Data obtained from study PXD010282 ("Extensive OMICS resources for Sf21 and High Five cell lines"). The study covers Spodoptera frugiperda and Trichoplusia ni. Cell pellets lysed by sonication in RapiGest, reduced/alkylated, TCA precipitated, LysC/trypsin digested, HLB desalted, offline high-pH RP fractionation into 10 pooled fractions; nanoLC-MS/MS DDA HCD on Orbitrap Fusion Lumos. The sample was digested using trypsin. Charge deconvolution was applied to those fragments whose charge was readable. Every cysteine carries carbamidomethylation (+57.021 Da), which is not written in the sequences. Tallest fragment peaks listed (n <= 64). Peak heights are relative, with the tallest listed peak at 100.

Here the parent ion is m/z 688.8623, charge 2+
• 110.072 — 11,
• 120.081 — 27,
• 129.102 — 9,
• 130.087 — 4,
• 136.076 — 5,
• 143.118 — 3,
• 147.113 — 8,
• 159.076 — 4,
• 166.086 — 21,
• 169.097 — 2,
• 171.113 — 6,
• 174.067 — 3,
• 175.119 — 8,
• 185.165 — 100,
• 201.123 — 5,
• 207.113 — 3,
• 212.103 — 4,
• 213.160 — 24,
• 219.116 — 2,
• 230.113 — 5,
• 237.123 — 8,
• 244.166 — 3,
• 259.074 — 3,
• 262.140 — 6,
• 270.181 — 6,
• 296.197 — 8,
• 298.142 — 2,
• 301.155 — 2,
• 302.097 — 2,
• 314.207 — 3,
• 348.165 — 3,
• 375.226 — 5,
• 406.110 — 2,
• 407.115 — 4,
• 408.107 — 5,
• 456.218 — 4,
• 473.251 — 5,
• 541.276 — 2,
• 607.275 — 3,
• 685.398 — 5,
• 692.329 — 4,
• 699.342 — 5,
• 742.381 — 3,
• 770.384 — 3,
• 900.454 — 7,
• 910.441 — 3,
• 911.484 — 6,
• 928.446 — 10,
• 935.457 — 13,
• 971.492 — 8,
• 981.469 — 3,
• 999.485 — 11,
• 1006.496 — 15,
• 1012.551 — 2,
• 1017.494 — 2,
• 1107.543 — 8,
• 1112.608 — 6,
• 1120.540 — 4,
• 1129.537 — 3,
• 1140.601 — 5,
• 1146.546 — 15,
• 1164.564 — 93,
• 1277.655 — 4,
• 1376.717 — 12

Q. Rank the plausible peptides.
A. VIGTASRPETQAF [99%]

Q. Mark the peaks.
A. 166.09 [y1]; 237.12 [y2]; 692.33 [y6]; 935.46 [y8]; 1006.50 [y9]; 1107.54 [y10]; 1164.56 [y11]; 1277.66 [y12]; 213.16 [b2]; 270.18 [b3]; 685.40 [b7]; 1012.55 [b10]; 1140.60 [b11]; 1146.55 [y11-H2O]; 185.17 [a2]; 1112.61 [a11]; 1376.72 [p]; 143.12 [internal-IG-CO]; 159.08 [internal-GT]; 171.11 [internal-IG]; 212.10 [internal-TQ-H2O]; 230.11 [internal-TQ]; 120.08 [imm. F]

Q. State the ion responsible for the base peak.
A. Peak at m/z 185.165, assigned a2: the first 2 residues (VI), charge 1+, minus CO.

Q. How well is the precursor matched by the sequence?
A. The error is +0.3 ppm relative to the theoretical m/z of 688.8621.

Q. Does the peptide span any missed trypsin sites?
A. Zero missed sites.